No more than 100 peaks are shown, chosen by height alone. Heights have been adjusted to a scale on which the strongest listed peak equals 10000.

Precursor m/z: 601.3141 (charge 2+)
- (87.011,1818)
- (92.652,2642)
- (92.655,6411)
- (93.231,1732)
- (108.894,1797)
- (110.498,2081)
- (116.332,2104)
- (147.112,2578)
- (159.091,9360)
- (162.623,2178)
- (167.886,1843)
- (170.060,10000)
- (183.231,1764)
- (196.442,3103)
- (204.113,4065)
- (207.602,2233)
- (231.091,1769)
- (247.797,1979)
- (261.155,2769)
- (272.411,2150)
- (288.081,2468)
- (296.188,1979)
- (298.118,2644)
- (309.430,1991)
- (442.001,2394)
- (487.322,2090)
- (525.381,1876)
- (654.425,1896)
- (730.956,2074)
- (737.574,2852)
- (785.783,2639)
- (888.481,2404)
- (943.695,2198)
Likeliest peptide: WQLDGDLLNK, 90%
Chemical formula: C54H84N14O17; Mass error: -0.2 ppm; Matched intensity: 23%; Backbone bonds with an ion: 3 of 9; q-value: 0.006; From protein: 26S proteasome non-ATPase regulatory subunit 6 (PSMD6, A0A671UKP9); Residues: 84-93; Measured neutral mass: 1200.614 Da; Order taken from the database: W1-D6
Identified fragments: 147.112 [y1], 261.155 [y2], 487.322 [y4], 298.118 [b2-NH3], 288.081 [internal DGD], 159.091 [W immonium]

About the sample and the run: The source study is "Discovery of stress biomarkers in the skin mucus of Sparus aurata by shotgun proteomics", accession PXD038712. Taxon: Sparus aurata. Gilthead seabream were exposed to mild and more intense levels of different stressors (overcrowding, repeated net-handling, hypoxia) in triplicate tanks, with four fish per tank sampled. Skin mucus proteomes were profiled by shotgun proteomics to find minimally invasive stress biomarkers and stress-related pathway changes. Sample details: material: skin mucus; treatment: hypoxia. Enzyme used for proteolysis: trypsin. Acquisition instrument: Q Exactive.